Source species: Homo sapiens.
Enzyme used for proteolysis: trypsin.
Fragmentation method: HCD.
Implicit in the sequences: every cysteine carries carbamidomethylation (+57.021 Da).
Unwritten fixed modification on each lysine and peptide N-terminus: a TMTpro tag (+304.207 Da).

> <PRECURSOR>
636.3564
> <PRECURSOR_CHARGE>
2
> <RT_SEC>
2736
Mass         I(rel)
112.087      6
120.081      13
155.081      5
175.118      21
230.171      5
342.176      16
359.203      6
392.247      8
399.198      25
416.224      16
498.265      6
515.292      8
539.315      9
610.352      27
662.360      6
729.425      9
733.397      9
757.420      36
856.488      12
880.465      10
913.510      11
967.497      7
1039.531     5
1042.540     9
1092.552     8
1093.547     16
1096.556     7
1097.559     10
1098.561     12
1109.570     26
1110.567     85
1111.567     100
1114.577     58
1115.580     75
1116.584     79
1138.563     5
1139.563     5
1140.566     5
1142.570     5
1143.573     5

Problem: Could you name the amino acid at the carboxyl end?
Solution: R (arginine).

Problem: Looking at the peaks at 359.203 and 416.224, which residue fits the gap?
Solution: Spacing 57.021 -> glycine (G), residue mass 57.021.

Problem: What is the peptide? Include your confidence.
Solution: SFAFVGPSR
Confidence: 99%

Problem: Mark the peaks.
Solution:
175.118: y1
359.203: y3
416.224: y4
515.292: y5
662.360: y6
733.397: y7
880.465: y8
392.247: b1
539.315: b2
610.352: b3
757.420: b4
856.488: b5
913.510: b6
342.176: y3-17
399.198: y4-17
498.265: y5-17
729.425: a4
112.087: imm(R-17)
120.081: imm(F)

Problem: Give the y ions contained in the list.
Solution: y1, y3, y4, y5, y6, y7 and y8.

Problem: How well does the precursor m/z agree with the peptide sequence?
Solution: -1.0 ppm, based on a calculated m/z of 636.3570.